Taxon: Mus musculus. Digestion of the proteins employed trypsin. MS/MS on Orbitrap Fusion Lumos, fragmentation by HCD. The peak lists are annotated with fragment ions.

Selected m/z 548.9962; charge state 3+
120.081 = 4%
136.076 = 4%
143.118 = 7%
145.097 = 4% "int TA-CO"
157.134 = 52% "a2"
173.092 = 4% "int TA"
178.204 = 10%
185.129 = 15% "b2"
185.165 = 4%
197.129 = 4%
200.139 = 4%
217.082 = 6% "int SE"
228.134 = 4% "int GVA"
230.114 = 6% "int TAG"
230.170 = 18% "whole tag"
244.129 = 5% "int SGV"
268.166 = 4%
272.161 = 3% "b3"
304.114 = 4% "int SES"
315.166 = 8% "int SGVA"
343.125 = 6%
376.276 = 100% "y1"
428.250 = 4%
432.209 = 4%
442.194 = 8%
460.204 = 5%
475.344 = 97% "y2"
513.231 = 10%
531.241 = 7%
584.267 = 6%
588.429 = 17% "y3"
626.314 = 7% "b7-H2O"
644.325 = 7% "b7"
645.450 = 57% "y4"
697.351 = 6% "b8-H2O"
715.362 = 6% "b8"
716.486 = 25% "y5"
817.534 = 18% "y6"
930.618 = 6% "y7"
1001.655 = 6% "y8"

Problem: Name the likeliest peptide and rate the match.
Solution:
  AISESGVALTAGLVK(+229.16) - 0.99

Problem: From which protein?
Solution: Carboxylesterase 1E (Ces1e, Q64176), residues 244 to 258.